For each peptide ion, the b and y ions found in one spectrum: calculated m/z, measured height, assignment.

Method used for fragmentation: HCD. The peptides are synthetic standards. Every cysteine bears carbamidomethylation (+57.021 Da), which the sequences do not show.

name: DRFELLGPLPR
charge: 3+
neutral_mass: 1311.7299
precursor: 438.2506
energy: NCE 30
data:
  175.119: 5.0  # y1
  193.132: 1.0  # y3^2+
  241.658: 28.0  # y4^2+
  270.169: 9.0  # y5^2+
  272.135: 4.0  # b2
  272.172: 35.0  # y2
  274.627: 2.0  # b4^2+
  385.256: 19.0  # y3
  419.204: 3.0  # b3
  482.309: 54.0  # y4
  539.330: 100.0  # y5
  548.246: 63.0  # b4
  652.414: 13.0  # y6
  661.330: 87.0  # b5
  774.414: 12.0  # b6
  831.436: 11.0  # b7

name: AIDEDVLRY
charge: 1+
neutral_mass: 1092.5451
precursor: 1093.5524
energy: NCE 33
data:
  185.128: 5.0  # b2
  300.155: 7.0  # b3
  338.182: 7.0  # y2
  429.198: 5.0  # b4
  451.266: 9.0  # y3
  544.225: 33.0  # b5
  550.335: 97.0  # y4
  643.293: 24.0  # b6
  665.362: 25.0  # y5
  756.377: 5.0  # b7
  794.404: 100.0  # y6
  909.431: 5.0  # y7
  912.479: 25.0  # b8

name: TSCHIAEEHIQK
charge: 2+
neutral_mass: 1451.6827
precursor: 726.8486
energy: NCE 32
data:
  147.113: 14.0  # y1
  189.087: 4.0  # b2
  275.171: 47.0  # y2
  349.118: 6.0  # b3
  388.255: 29.0  # y3
  486.177: 78.0  # b4
  525.314: 25.0  # y4
  533.225: 58.0  # b9^2+
  552.793: 31.0  # y9^2+
  589.767: 17.0  # b10^2+
  599.261: 60.0  # b5
  632.809: 29.0  # y10^2+
  653.796: 34.0  # b11^2+
  670.298: 20.0  # b6
  676.325: 14.0  # y11^2+
  783.400: 18.0  # y6
  799.340: 19.0  # b7
  854.437: 100.0  # y7
  928.383: 39.0  # b8
  967.521: 50.0  # y8
  1065.442: 44.0  # b9
  1104.580: 26.0  # y9
  1178.526: 24.0  # b10
  1264.610: 4.0  # y10
  1306.584: 5.0  # b11

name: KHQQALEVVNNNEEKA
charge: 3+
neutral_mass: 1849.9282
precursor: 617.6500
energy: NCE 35
data:
  218.150: 40.0  # y2
  261.643: 4.0  # b4^2+
  266.161: 16.0  # b2
  297.161: 26.0  # b5^2+
  347.193: 21.0  # y3
  353.703: 38.0  # b6^2+
  418.225: 100.0  # b7^2+
  467.759: 45.0  # b8^2+
  476.235: 9.0  # y4
  517.293: 5.0  # b9^2+
  522.278: 8.0  # b4
  590.278: 16.0  # y5
  593.315: 27.0  # b5
  631.336: 1.0  # b11^2+
  704.321: 25.0  # y6
  706.399: 19.0  # b6
  818.364: 63.0  # y7
  835.442: 54.0  # b7
  917.432: 34.0  # y8
  934.510: 28.0  # b8
  1016.501: 11.0  # y9
  1033.579: 4.0  # b9
  1145.543: 5.0  # y10

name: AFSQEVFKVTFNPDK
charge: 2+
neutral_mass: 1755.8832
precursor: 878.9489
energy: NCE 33
data:
  147.113: 25.0  # y1
  219.113: 46.0  # b2
  262.140: 17.0  # y2
  306.145: 9.0  # b3
  359.193: 100.0  # y3
  434.203: 7.0  # b4
  473.235: 29.0  # y4
  548.295: 2.0  # y9^2+
  563.246: 21.0  # b5
  620.304: 14.0  # y5
  662.314: 16.0  # b6
  721.352: 46.0  # y6
  726.380: 4.0  # y12^2+
  748.383: 1.0  # b13^2+
  769.896: 24.0  # y13^2+
  809.383: 5.0  # b7
  820.420: 32.0  # y7
  843.430: 4.0  # y14^2+
  937.478: 4.0  # b8
  948.515: 29.0  # y8
  1036.546: 15.0  # b9
  1095.583: 50.0  # y9
  1137.594: 6.0  # b10
  1194.652: 27.0  # y10
  1284.662: 3.0  # b11
  1323.694: 19.0  # y11
  1398.705: 6.0  # b12
  1451.753: 3.0  # y12
  1538.785: 9.0  # y13
  1610.785: 2.0  # b14

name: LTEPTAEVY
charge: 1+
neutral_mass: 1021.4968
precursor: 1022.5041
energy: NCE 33
data:
  182.081: 12.0  # y1
  215.139: 20.0  # b2
  281.150: 24.0  # y2
  344.182: 24.0  # b3
  410.192: 8.0  # y3
  441.234: 4.0  # b4
  481.229: 8.0  # y4
  542.282: 12.0  # b5
  582.277: 8.0  # y5
  613.319: 40.0  # b6
  679.330: 100.0  # y6
  742.362: 40.0  # b7
  841.430: 12.0  # b8

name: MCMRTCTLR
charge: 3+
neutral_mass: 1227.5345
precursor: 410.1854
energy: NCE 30
data:
  175.119: 17.0  # y1
  288.203: 4.0  # y2
  292.078: 1.0  # b2
  389.251: 4.0  # y3
  403.719: 5.0  # y6^2+
  469.239: 36.0  # y7^2+
  549.254: 100.0  # y8^2+
  650.329: 5.0  # y5

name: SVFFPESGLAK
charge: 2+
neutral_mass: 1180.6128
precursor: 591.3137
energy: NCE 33
data:
  147.113: 2.0  # y1
  187.108: 29.0  # b2
  218.150: 3.0  # y2
  331.234: 2.0  # y3
  334.176: 18.0  # b3
  351.195: 22.0  # y7^2+
  388.255: 5.0  # y4
  424.729: 3.0  # y8^2+
  475.287: 13.0  # y5
  604.330: 6.0  # y6
  701.383: 100.0  # y7
  848.451: 27.0  # y8
  995.520: 23.0  # y9